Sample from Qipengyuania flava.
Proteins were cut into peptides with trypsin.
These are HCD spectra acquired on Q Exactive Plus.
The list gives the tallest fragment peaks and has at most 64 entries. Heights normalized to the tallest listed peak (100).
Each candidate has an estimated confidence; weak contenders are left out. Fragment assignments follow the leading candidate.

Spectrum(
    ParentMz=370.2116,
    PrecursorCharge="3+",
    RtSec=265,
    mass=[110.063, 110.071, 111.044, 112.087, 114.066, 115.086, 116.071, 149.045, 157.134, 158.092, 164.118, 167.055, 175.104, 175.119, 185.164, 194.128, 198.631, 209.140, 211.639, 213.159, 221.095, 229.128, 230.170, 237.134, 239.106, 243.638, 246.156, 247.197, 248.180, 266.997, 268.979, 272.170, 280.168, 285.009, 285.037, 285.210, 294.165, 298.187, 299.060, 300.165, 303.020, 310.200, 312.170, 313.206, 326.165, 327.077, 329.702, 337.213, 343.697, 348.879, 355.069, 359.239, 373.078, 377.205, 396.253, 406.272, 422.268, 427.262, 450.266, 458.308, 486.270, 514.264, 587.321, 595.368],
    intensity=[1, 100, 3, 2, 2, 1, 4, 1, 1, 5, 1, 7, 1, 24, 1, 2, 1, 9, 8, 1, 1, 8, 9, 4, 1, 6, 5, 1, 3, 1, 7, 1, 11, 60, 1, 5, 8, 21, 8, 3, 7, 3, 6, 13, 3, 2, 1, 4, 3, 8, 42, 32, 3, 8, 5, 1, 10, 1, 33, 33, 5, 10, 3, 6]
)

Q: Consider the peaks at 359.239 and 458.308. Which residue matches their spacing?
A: The step is 99.069; valine (V) has residue mass 99.068 and matches it.

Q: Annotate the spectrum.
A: y1 (175.119), y2 (246.156), y3 (359.239), y4 (458.308), y5 (595.368), y5^2 (298.187), b1 (377.205), b2 (514.264), b3^2 (326.165), y1-17 (158.092), y2-17 (229.128), b2-64 (450.266), b3-64 (587.321), a2 (486.270), precursor-64^3 (348.879), internal VL-28 (185.164), internal HV-28 (209.140), internal VL (213.159), internal HV (237.134), H immonium (110.071), R-17 immonium (112.087), whole tag (230.170)

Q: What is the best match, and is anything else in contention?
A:
1. [+229.1629]-M[+15.9949]HHVLAR: 0.99

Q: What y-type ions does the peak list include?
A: y1, y2, y3, y4 and y5.

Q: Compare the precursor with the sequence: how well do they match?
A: The calculated m/z equals 370.2131; accordingly, the error equals -4.0 ppm.

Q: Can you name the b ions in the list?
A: b1, b2 and b3.